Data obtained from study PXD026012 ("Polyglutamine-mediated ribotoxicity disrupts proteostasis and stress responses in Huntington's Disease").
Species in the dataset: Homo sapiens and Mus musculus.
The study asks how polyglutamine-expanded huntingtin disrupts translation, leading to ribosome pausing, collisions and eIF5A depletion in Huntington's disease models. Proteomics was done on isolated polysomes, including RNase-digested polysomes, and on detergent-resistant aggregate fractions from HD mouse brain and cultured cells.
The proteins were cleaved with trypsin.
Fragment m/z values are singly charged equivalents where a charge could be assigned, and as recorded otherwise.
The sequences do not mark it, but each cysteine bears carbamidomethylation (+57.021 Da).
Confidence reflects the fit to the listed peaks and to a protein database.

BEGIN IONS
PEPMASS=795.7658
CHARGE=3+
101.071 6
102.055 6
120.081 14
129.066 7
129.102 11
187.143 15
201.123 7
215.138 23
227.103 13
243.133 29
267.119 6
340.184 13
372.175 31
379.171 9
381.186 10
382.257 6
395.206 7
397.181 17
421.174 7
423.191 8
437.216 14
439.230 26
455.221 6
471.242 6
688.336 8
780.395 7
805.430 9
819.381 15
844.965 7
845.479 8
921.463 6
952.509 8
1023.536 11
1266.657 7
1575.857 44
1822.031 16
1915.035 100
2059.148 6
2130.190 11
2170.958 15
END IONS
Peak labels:
1266.657 y10
1575.857 y13 +PLV
1915.035 y16 +PEL
243.133 b2 +IE
372.175 b3 +E
471.242 b4 +V
129.102 y1-H2O
215.138 a2
227.103 internal PE
340.184 internal PEL
102.055 Imm-E
Proposed peptide: IEEVPELPLVVEDKVEGYK(lac)K
Chance of being right: 0.25
Other candidates: IEEVPELPLVVEDK(lac)VEGYKK (0.10); something unlisted (0.65)